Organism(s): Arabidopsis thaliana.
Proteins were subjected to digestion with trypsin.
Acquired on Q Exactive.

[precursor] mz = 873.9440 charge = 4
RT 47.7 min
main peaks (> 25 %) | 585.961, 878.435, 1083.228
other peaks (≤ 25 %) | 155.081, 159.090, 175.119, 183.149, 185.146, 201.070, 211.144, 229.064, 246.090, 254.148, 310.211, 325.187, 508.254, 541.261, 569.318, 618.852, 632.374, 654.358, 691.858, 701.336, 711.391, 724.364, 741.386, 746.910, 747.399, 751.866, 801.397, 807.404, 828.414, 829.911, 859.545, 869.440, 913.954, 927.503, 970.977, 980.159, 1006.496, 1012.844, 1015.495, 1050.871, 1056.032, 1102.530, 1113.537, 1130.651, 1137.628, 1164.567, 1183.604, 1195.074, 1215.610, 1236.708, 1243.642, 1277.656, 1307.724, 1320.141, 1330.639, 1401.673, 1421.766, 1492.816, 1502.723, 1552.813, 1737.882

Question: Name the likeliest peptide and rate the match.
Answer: MNPLVSVLHLYDVANAPGVTADISHMDTSAVVR, very strong

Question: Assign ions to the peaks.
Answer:
y1	175.119
y6	632.374
y7	747.399
y8	878.435
y9	1015.495
y9^2	508.254
y10	1102.530
y11	1215.610
y12	1330.639
y13	1401.673
y13^2	701.336
y14	1502.723
y14^2	751.866
y15^2	801.397
y16^2	829.911
y17^3	585.961
y18^2	913.954
y19^2	970.977
y20^2	1006.496
y21^2	1056.032
y22^2	1113.537
y23^2	1195.074
y25^2	1320.141
y28^3	980.159
y30^3	1050.871
y31^3	1083.228
b2	246.090
b7	741.386
b12^2	691.858
b14	1552.813
b16	1737.882
b16^2	869.440
b2-NH3	229.064
b7-NH3	724.364
internal PG	155.081
internal PL-CO	183.149
internal PL	211.144
internal PGV	254.148
internal PLV	310.211
internal NPL	325.187
internal PGVTAD	541.261

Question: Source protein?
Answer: Malate dehydrogenase 1, peroxisomal (PMDH1, O82399), residues 64 to 96; it is shared, with other genes numbering 1.